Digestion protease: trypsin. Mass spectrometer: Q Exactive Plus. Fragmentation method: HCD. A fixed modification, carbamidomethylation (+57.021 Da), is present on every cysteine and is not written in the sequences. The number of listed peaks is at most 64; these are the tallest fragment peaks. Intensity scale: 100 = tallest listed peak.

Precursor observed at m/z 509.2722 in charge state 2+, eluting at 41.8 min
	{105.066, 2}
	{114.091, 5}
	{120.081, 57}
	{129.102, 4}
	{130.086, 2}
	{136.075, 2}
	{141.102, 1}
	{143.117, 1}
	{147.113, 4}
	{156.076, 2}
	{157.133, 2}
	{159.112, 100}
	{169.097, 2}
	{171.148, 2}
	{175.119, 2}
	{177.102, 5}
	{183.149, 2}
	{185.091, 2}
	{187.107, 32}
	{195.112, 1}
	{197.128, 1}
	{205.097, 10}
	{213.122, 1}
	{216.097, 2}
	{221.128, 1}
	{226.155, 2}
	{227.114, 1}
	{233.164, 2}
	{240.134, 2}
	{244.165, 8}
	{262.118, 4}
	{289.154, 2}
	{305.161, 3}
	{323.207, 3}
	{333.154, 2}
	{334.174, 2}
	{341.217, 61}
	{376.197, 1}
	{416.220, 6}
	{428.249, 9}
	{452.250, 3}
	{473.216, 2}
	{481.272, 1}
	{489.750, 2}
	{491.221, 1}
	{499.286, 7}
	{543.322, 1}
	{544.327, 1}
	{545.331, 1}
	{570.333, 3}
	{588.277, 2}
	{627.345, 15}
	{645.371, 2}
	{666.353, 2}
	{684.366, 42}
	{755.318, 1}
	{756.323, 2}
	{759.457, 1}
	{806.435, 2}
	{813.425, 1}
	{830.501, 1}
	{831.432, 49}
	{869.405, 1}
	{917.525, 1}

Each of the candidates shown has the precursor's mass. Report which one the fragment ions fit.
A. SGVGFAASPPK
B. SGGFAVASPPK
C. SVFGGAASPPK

The answer is C. Counting the matched b and y ions gives 6 for A, 5 for B and 11 for C.

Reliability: secure
What each peak is: 120.08: imm. F | 129.10: y1-H2O | 130.09: y1-NH3 | 147.11: y1 | 159.11: a2 | 169.10: b2-H2O | 177.10: int FG-CO | 185.09: int SP | 187.11: b2 | 195.11: int PP | 205.10: int FG | 226.16: y2-H2O | 244.17: y2 | 262.12: int FGG | 323.21: y3-H2O | 333.15: int FGGA | 334.17: b3 | 341.22: y3 | 416.22: y9^2 | 428.25: y4 | 481.27: y5-H2O | 499.29: y5 | 627.35: y7 | 666.35: y8-H2O | 684.37: y8 | 813.43: y9-H2O | 831.43: y9